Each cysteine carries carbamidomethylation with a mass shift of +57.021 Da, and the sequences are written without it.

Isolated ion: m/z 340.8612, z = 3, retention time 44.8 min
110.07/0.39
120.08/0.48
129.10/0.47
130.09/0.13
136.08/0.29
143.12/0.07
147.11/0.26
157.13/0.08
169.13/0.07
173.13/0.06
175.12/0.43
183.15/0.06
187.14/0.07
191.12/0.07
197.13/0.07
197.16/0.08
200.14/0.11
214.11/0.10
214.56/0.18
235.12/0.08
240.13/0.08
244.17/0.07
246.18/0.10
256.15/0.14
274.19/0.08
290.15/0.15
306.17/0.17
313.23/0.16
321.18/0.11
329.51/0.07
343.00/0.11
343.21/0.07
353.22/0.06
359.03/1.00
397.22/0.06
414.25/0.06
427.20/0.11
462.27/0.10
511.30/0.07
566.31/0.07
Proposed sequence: NIRPLHDR
How sure: uncertain
Next best: NLRPLHDR [uncertain]
Neutral mass: 1019.562 Da
Peaks accounted for (first sequence): 110.07 -> imm(H), 175.12 -> y1, 200.14 -> a2, 214.11 -> y3^2, 290.15 -> y2, 397.22 -> y6^2, 427.20 -> y3

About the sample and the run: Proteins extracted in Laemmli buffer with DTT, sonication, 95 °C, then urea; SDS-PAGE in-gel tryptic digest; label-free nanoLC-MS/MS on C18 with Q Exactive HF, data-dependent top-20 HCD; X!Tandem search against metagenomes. Sample details: organism: microbial mat metagenome (Epsilon- and Gammaproteobacteria); material: filamentous microbial biofilm; setting: shallow-water marine gas vent, about 3 m depth; extract: total protein, Laemmli buffer and urea, in-gel trypsin digest; method: label-free nanoLC-MS/MS, C18, Q Exactive HF, data-dependent acquisition. The digesting enzyme was trypsin.